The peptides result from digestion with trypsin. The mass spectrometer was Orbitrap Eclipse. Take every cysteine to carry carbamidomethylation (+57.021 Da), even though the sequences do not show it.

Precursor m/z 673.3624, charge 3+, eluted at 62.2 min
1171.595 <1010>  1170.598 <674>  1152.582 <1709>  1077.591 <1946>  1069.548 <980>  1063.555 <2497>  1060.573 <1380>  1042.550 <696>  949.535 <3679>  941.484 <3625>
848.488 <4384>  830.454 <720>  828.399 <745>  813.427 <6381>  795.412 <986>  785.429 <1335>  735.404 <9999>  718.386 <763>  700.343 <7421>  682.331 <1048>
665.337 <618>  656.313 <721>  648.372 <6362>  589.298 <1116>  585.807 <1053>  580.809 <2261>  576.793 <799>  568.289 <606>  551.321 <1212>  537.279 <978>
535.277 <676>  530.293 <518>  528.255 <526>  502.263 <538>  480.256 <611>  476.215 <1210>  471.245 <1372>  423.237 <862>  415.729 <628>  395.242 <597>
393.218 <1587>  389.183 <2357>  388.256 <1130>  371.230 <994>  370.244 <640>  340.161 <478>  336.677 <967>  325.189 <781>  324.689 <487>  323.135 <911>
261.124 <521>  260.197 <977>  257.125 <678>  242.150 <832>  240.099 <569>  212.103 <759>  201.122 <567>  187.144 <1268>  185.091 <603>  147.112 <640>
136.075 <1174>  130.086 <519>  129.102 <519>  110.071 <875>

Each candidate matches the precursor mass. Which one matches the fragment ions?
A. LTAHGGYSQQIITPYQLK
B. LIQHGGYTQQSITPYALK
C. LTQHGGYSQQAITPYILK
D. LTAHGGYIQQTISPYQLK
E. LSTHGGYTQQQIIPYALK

Best fit: D

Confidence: 99%
Identified fragments: 110.07 -> H immonium | 129.10 -> y1-H2O | 130.09 -> y1-NH3 | 136.08 -> Y immonium | 147.11 -> y1 | 185.09 -> int(SP) | 187.14 -> a2 | 201.12 -> int(IS) | 242.15 -> int(IQ) | 257.13 -> int(QQ) | 260.20 -> y2 | 261.12 -> int(PY) | 324.69 -> y5++ | 370.24 -> y3-H2O | 371.23 -> y3-NH3 | 388.26 -> y3 | 389.18 -> int(PYQ) | 395.24 -> a4 | 423.24 -> b4 | 471.25 -> b9++ | 476.22 -> int(SPYQ) | 480.26 -> b5 | 502.26 -> int(PYQL) | 530.29 -> y9-H2O++ | 535.28 -> b10++ | 537.28 -> b6 | 551.32 -> y4 | 576.79 -> b11-H2O++ | 648.37 -> y5 | 682.33 -> b7-H2O | 700.34 -> b7 | 718.39 -> y6-NH3 | 735.40 -> y6 | 785.43 -> a8 | 795.41 -> b8-H2O | 813.43 -> b8 | 848.49 -> y7 | 941.48 -> b9 | 949.54 -> y8 | 1060.57 -> y9-NH3 | 1069.55 -> b10 | 1077.59 -> y9 | 1152.58 -> b11-H2O | 1170.60 -> b11